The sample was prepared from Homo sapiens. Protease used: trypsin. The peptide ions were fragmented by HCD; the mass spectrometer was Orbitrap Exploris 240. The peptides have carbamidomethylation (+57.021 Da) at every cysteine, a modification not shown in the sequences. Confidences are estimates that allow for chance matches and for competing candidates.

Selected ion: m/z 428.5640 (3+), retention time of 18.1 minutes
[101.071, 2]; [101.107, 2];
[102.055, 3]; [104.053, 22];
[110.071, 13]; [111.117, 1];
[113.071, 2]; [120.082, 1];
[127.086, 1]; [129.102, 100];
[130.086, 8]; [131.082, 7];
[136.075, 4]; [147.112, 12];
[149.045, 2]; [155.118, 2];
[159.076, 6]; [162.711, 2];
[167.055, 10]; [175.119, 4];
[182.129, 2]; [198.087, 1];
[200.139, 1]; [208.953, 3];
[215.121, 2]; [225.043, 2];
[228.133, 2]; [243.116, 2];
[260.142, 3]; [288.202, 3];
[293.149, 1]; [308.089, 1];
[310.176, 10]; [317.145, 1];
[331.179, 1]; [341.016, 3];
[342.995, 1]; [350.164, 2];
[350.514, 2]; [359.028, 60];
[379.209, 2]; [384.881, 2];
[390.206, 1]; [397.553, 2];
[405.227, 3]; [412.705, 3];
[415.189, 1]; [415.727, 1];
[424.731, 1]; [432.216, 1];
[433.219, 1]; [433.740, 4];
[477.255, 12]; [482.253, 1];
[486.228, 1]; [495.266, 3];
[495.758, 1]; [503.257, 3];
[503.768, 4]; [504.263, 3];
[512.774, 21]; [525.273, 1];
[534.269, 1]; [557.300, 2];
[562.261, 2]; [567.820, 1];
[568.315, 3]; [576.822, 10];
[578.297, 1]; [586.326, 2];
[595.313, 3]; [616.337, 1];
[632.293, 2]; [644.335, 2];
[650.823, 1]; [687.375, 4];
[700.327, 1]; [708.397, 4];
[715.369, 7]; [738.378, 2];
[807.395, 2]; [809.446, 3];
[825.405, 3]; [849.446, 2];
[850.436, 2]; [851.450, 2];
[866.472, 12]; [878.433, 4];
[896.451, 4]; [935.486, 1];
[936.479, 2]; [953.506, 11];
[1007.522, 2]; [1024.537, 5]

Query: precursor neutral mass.
Result 1282.670 Da; calc: (m/z − 1.00728) × 3.

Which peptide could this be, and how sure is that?
MKASGTLREYK (confident)

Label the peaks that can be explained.
- 147.11: y1+
- 310.18: y2+
- 595.31: y4+
- 708.40: y5+
- 809.45: y6+
- 405.23: y6++
- 866.47: y7+
- 433.74: y7++
- 953.51: y8+
- 477.26: y8++
- 1024.54: y9+
- 512.77: y9++
- 576.82: y10++
- 384.88: y10+++
- 260.14: b2+
- 331.18: b3+
- 129.10: y1-H2O+
- 130.09: y1-NH3+
- 293.15: y2-NH3+
- 578.30: y4-NH3+
- 849.45: y7-NH3+
- 424.73: y7-H2O++
- 935.49: y8-H2O+
- 936.48: y8-NH3+
- 1007.52: y9-NH3+
- 503.77: y9-H2O++
- 504.26: y9-NH3++
- 567.82: y10-H2O++
- 568.32: y10-NH3++
- 243.12: b2-NH3+
- 317.15: int. ASGT
- 101.11: Imm-K
- 102.06: Imm-E
- 104.05: Imm-M
- 136.08: Imm-Y